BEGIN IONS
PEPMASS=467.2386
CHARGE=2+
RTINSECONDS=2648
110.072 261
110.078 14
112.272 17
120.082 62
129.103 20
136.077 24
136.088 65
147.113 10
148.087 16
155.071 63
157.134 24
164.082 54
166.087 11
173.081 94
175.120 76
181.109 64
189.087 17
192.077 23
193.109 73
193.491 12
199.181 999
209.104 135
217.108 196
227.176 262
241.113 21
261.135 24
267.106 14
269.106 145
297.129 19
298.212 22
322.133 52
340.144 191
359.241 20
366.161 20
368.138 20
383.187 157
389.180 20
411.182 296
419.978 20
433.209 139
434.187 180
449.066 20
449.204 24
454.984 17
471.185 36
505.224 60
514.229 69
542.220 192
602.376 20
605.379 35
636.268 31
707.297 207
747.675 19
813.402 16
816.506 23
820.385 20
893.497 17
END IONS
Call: LLAMAHMF
Estimated probability: 99%
Other contenders: none
Mods: none | Molecular formula: C43H68N10O9S2 | Theoretical neutral mass: 932.4612 Da | Precursor error: +1.5 ppm | Explained intensity: 63% | Cleavages seen: 7 of 7 | Protein match: Cytoplasmic dynein 1 heavy chain 1 (DYNC1H1, Q14204) | Location: 4001-4008 | Protein's organism: Homo sapiens
Assigned peaks:
- imm H, 110.072
- imm F, 120.082
- y1, 166.087
- int AH-CO, 181.109
- a2, 199.181
- int AH, 209.104
- b2, 227.176
- int HM-CO, 241.113
- int HM, 269.106
- y2, 297.129
- b3, 298.212
- int MAH, 340.144
- int AMAH, 411.182
- y3, 434.187
- int MAHM, 471.185
- y4, 505.224
- y5, 636.268
- y6, 707.297
- y7, 820.385

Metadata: This one is from Homo sapiens. Fragmentation by HCD.